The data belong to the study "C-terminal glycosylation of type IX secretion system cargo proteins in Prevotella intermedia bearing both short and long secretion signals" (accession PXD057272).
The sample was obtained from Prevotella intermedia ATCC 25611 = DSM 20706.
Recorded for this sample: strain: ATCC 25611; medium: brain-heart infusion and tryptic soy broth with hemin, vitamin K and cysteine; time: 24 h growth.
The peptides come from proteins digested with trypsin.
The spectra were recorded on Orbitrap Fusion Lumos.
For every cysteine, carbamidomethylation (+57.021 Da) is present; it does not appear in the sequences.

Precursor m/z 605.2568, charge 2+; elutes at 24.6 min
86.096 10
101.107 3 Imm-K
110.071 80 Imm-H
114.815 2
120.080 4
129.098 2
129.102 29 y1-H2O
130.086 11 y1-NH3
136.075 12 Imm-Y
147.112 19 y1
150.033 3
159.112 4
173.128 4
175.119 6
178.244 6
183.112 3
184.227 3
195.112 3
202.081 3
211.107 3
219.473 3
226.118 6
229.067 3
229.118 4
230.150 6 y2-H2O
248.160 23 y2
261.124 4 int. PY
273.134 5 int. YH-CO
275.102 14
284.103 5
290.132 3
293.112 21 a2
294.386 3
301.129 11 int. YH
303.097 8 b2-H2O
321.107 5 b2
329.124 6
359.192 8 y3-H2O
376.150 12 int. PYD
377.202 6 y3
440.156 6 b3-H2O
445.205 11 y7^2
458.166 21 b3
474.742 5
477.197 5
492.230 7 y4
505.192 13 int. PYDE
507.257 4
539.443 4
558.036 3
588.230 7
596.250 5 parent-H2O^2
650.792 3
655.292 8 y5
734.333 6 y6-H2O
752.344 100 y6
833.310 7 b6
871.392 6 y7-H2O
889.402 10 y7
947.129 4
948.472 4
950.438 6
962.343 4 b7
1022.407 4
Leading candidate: [Acetyl]-DYHPYDETK
Est. probability: 80%
Alternative assignments: none
Precursor neutral mass: 1208.499 Da